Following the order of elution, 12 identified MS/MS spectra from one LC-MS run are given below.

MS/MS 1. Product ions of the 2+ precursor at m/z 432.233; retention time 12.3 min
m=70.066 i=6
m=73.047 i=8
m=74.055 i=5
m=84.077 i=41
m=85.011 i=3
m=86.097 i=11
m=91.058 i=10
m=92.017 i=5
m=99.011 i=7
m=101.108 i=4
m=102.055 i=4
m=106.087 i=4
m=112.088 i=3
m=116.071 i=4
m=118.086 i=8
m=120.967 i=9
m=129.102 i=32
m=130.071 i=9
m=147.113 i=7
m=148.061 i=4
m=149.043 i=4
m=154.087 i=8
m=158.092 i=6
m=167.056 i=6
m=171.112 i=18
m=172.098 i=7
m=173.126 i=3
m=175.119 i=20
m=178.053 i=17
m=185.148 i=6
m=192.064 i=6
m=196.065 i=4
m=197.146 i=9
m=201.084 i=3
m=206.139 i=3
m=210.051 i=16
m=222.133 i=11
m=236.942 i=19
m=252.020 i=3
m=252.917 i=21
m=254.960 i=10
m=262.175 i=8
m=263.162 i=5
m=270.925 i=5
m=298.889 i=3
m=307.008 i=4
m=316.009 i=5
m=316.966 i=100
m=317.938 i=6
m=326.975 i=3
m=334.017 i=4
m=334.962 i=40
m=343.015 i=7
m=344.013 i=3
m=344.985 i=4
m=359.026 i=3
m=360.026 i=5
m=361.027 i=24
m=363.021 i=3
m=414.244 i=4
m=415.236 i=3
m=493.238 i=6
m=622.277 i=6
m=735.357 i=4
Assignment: KLESSSGR - 90%
Taxon: Mus musculus
Peaks accounted for:
175.119	y1+
493.238	y5+
622.277	y6+
735.357	y7+
158.092	y1-NH3+
101.108	a1+
86.097	imm. L/I
102.055	imm. E
112.088	imm. R-NH3

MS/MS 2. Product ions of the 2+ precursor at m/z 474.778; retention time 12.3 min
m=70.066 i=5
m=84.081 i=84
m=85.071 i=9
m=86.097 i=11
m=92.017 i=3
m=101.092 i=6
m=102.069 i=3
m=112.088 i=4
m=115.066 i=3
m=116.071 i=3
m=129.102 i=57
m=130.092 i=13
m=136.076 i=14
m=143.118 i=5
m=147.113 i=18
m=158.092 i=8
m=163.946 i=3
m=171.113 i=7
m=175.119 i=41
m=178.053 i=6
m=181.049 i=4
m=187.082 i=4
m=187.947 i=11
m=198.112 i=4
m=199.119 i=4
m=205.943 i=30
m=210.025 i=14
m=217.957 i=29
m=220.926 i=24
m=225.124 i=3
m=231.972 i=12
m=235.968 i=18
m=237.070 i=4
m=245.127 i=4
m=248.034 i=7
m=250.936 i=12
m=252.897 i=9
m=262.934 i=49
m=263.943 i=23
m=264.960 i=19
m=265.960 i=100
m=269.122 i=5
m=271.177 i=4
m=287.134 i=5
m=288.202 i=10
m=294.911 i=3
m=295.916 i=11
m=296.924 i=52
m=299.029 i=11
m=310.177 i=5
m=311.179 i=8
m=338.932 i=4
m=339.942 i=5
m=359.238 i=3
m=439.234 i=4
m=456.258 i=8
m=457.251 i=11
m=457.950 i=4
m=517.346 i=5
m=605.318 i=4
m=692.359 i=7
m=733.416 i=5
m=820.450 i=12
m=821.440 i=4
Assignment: KSSETLRK - 90%
Taxon: Mus musculus
Peaks accounted for:
147.113	y1+
517.346	y4+
733.416	y6+
820.450	y7+
129.102	y1-H2O+
84.081	imm. K-NH3
86.097	imm. L/I
112.088	imm. R-NH3

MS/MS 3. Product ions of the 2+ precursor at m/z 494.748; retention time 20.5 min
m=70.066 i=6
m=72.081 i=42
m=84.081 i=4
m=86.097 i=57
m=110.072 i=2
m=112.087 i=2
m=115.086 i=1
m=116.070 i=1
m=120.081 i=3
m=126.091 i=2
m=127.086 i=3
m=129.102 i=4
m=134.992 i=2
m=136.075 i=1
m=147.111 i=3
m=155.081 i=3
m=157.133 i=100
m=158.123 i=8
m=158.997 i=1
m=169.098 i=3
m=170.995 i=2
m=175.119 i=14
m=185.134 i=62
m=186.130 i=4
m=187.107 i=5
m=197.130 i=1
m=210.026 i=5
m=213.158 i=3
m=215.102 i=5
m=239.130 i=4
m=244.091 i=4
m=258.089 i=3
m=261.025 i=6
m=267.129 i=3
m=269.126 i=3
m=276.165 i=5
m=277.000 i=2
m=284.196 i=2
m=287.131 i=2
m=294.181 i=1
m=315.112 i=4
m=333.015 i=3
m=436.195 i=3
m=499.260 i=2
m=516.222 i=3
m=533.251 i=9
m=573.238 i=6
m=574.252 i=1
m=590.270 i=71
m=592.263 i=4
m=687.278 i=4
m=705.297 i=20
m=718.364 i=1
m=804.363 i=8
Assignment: ALVDGPC[Carbamidomethyl]TR - 99%
Peaks accounted for:
175.119	y1+
276.165	y2+
436.195	y3+
533.251	y4+
267.129	y4++
590.270	y5+
705.297	y6+
804.363	y7+
284.196	b3+
516.222	y4-NH3+
573.238	y5-NH3+
687.278	y6-H2O+
157.133	a2+
127.086	GP-CO internal
155.081	GP internal
187.107	VD-CO internal
213.158	LV internal
215.102	VD internal
258.089	PC[Carbamidomethyl] internal
315.112	GPC[Carbamidomethyl] internal
70.066	imm. P
72.081	imm. V
86.097	imm. L/I
112.087	imm. R-NH3

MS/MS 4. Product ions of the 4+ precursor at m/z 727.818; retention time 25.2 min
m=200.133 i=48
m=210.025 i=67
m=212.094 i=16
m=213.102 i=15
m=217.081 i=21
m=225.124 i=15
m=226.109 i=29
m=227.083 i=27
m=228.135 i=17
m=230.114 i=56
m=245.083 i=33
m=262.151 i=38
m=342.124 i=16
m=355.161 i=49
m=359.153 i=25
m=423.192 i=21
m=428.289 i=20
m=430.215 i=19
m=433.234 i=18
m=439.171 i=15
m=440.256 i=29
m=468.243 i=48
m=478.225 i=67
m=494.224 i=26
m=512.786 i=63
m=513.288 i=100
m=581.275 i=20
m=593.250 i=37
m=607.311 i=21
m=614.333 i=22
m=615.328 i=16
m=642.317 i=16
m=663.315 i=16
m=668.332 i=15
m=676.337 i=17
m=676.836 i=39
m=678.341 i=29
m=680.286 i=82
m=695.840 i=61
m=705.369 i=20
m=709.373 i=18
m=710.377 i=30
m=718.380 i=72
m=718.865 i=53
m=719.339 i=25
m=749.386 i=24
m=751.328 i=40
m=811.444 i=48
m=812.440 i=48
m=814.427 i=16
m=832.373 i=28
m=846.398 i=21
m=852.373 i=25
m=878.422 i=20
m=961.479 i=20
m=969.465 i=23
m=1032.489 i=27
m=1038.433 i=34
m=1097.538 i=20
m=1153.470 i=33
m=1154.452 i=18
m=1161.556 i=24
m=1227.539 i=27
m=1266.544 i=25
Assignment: EDAPPEDKESESEAKLDGETASDSESR - 90%
Taxon: Mus musculus
Peaks accounted for:
262.151	y2+
478.225	y4+
593.250	y5+
680.286	y6+
751.328	y7+
852.373	y8+
1038.433	y10+
1153.470	y11+
1266.544	y12+
832.373	y16-H2O++
217.081	a2+
Looks chimeric with: TQEAM[Oxidation]EAALAM[Oxidation]EK/2 at m/z 727.83, with b2+ 230.114, y3+ 423.192, y4+ 494.224, y5+ 607.311, y7+ 749.386

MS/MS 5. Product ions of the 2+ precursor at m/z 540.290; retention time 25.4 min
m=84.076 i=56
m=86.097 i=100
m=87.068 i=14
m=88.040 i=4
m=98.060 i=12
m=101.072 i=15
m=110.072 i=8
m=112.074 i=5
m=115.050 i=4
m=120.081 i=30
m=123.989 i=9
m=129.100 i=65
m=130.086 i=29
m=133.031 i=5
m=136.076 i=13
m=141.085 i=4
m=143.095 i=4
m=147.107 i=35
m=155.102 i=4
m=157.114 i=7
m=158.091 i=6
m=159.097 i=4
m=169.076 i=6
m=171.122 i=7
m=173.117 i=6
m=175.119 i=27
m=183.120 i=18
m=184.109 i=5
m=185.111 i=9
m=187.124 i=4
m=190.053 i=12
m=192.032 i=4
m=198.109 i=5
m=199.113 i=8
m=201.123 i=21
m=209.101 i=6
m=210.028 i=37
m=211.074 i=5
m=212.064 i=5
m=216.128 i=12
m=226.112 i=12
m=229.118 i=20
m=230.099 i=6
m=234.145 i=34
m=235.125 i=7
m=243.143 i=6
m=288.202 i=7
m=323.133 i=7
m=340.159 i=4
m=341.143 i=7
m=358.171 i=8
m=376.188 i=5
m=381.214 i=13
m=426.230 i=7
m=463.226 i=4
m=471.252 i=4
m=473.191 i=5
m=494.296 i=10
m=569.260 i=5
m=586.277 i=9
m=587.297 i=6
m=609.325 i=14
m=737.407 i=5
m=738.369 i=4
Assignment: LDNKDLFSK - 99%
Taxon: Mus musculus
Peaks accounted for:
234.145	y2+
381.214	y3+
494.296	y4+
609.325	y5+
737.407	y6+
426.230	y7++
229.118	b2+
471.252	b4+
586.277	b5+
129.100	y1-H2O+
130.086	y1-NH3+
569.260	b5-NH3+
201.123	a2+
358.171	DNK internal
376.188	DLF internal
86.097	imm. L/I
88.040	imm. D
120.081	imm. F

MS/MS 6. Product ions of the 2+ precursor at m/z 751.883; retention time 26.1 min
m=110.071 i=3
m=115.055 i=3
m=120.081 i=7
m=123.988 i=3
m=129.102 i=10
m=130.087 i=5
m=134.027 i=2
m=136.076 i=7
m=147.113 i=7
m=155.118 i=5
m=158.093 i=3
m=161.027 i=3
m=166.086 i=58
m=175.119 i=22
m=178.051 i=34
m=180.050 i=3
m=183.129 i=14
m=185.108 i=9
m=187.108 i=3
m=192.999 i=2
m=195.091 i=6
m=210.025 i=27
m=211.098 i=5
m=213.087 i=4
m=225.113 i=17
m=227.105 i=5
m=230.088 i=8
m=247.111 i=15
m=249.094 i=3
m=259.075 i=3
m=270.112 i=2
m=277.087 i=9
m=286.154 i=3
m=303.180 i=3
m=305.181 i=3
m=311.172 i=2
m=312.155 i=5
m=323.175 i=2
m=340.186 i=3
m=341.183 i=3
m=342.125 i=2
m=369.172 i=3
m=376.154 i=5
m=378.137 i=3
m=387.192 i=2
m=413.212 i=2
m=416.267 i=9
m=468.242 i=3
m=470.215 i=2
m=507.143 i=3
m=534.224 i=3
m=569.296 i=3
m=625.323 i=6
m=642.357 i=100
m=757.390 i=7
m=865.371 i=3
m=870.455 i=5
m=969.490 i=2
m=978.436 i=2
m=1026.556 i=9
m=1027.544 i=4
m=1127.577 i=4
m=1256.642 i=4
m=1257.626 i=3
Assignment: VM[Oxidation]ETGVIDPEIQR - 99%
Taxon: Mus musculus
Peaks accounted for:
175.119	y1+
303.180	y2+
416.267	y3+
642.357	y5+
757.390	y6+
870.455	y7+
1026.556	y9+
1256.642	y11+
247.111	b2+
376.154	b3+
534.224	b5+
158.093	y1-NH3+
286.154	y2-NH3+
625.323	y5-NH3+
312.155	b3-CH4SO+
569.296	b6-CH4SO+
340.186	PEI internal

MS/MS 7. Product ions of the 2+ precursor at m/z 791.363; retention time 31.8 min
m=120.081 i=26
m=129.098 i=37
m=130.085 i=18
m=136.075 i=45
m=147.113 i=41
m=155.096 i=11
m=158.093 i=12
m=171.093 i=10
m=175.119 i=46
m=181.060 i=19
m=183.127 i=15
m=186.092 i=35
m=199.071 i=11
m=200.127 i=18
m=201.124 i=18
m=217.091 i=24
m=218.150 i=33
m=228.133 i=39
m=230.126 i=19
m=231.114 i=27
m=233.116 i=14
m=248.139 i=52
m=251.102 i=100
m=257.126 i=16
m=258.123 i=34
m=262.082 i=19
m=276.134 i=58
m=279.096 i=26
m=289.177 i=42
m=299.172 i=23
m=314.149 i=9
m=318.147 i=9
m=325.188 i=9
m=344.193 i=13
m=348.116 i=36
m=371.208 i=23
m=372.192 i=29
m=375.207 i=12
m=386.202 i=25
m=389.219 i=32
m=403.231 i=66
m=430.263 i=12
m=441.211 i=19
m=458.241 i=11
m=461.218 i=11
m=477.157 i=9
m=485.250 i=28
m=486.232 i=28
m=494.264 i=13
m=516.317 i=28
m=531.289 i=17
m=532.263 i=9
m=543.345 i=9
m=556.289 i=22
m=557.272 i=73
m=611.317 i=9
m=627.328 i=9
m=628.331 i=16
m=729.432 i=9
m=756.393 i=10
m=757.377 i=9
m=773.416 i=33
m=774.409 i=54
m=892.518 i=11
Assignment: DYSEMYSVIM[Oxidation]TVK - 85%; something unlisted - 15%
Taxon: Mus musculus
Peaks accounted for:
147.113	y1+
494.264	y4+
279.096	b2+
130.085	y1-NH3+
430.263	y4-CH4SO+
892.518	y8-CH4SO+
348.116	b3-H2O+
477.157	b4-H2O+
251.102	a2+
136.075	imm. Y

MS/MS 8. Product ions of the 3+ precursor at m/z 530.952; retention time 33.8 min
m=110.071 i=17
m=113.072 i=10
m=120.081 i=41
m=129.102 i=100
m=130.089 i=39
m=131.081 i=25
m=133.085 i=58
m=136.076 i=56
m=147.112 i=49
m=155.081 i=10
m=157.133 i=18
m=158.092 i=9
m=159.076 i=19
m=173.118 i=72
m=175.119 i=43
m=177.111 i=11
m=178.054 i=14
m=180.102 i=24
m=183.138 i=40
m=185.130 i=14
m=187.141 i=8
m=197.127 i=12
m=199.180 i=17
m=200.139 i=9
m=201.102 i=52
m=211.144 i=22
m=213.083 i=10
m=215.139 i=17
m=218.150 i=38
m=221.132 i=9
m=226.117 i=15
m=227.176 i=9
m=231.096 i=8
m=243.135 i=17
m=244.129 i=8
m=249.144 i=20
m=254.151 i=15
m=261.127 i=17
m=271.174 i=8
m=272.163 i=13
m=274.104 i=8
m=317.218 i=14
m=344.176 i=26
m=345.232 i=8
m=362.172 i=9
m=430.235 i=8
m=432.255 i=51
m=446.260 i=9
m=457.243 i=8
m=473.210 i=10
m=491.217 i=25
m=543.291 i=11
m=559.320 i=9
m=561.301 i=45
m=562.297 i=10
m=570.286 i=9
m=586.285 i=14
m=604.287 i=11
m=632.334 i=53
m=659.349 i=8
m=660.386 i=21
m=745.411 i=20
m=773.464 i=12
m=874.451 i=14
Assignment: LM[Oxidation]TEIIELAESGIR - 99%
Taxon: Mus musculus
Peaks accounted for:
175.119	y1+
173.118	y3++
432.255	y4+
561.301	y5+
632.334	y6+
745.411	y7+
874.451	y8+
261.127	b2+
362.172	b3+
491.217	b4+
158.092	y1-NH3+
271.174	y2-NH3+
543.291	y5-H2O+
197.127	b2-CH4SO+
473.210	b4-H2O+
586.285	b5-H2O+
274.104	ESG internal

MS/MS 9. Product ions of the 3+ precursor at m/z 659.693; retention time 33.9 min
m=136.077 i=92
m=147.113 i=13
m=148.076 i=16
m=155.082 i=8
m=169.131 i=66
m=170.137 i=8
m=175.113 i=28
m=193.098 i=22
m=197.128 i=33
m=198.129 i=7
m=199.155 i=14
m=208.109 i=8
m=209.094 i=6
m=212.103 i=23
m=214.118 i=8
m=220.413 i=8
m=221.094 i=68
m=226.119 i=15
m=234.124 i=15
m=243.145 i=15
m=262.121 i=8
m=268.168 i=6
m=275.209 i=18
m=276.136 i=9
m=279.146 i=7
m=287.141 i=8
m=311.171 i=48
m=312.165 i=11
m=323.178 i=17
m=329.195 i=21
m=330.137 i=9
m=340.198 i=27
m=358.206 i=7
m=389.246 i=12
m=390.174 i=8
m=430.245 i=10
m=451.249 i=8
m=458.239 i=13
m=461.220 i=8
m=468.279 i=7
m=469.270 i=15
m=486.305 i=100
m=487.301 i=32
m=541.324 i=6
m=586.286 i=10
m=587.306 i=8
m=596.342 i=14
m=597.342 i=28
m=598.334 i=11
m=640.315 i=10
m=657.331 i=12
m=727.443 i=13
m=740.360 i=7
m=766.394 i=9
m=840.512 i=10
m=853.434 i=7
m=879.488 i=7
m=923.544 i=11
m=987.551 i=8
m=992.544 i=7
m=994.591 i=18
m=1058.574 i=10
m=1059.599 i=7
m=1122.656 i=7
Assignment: YGLPVNFQAM[Oxidation]LLQPNKK - 90%
Taxon: Mus musculus
Peaks accounted for:
147.113	y1+
275.209	y2+
389.246	y3+
486.305	y4+
727.443	y6+
987.551	y8+
221.094	b2+
469.270	y4-NH3+
597.342	y5-NH3+
1122.656	y10-CH4SO+
193.098	a2+
268.168	GLP internal
311.171	PVN internal
340.198	PNK internal
390.174	NFQ internal
458.239	PVNF internal
657.331	PVNFQA internal
136.077	imm. Y

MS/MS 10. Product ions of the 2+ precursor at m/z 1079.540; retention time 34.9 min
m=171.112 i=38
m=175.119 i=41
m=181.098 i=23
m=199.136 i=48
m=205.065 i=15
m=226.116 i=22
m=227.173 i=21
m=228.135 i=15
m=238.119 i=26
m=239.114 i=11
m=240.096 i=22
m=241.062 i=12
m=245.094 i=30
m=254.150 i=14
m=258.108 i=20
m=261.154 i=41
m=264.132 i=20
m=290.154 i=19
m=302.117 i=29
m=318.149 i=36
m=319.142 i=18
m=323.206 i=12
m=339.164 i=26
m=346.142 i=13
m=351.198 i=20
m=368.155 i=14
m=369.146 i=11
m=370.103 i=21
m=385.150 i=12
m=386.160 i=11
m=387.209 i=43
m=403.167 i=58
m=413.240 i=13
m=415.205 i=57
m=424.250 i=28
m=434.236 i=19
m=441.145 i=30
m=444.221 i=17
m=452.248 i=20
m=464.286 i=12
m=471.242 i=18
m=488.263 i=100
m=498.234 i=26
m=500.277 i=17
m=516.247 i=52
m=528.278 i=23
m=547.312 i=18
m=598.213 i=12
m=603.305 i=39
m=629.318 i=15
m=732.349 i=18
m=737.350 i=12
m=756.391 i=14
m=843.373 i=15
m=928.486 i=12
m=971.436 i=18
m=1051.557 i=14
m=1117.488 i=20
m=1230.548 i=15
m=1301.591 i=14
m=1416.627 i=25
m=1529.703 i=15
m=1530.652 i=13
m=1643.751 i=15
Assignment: TPM[Oxidation]GIILDALEQQEDNINK - 90%
Taxon: Mus musculus
Peaks accounted for:
261.154	y2+
603.305	y5+
732.349	y6+
346.142	b3+
403.167	b4+
516.247	b5+
928.486	b9+
843.373	y7-NH3+
971.436	y8-NH3+
181.098	b2-H2O+
339.164	b4-CH4SO+
385.150	b4-H2O+
452.248	b5-CH4SO+
498.234	b5-H2O+
171.112	a2+
318.149	a3+
302.117	PM[Oxidation]G internal
413.240	ILDA internal

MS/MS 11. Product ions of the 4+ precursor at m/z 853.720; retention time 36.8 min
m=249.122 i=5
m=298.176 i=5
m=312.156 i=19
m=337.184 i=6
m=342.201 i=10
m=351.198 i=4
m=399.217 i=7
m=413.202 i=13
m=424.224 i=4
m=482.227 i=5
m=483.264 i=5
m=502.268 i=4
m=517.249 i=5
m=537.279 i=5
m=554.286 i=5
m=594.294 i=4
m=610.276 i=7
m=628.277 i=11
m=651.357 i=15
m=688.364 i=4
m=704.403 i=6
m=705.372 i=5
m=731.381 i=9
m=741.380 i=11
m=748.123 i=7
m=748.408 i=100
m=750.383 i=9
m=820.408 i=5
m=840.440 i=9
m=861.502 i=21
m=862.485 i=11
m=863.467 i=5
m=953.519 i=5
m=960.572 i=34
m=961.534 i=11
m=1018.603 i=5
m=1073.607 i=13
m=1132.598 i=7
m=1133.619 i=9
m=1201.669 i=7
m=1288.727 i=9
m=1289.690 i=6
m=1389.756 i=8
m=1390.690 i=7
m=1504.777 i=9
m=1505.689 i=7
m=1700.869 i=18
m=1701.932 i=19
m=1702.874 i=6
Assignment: DLLGPTVSLTQAAFTPVPVDTSQIVLPPHLER - 90%
Taxon: Mus musculus
Peaks accounted for:
651.357	y5+
748.408	y6+
861.502	y7+
960.572	y8+
1288.727	y11+
502.268	y13+++
342.201	b3+
399.217	b4+
537.279	y4-NH3+
731.381	y6-NH3+
249.122	FT internal
298.176	PTV internal
312.156	PVD internal
413.202	PVDT internal

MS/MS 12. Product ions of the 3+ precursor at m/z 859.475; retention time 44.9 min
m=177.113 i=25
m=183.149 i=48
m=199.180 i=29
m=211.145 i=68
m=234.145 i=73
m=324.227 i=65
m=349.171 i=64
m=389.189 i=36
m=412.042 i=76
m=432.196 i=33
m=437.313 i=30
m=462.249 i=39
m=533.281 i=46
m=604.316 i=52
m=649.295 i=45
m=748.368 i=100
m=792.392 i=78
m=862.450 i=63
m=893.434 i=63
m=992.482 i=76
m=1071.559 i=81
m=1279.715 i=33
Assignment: M[Oxidation]LQM[Oxidation]LVLPLIISSLVTGMAALDSK - 90%
Taxon: Mus musculus
Peaks accounted for:
234.145	y2+
349.171	y3+
462.249	y4+
792.392	y8+
893.434	y9+
389.189	b3+
649.295	b5+
748.368	b6+
183.149	LP-CO internal
211.145	LP internal
324.227	LPL internal
437.313	LPLI internal

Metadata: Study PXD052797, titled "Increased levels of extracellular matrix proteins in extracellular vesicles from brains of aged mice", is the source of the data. Sample from Mus musculus. Sample details: strain: C57BL/6J; material: brain extracellular vesicles. Enzymatic digestion was performed using trypsin. The data come from Q Exactive HF.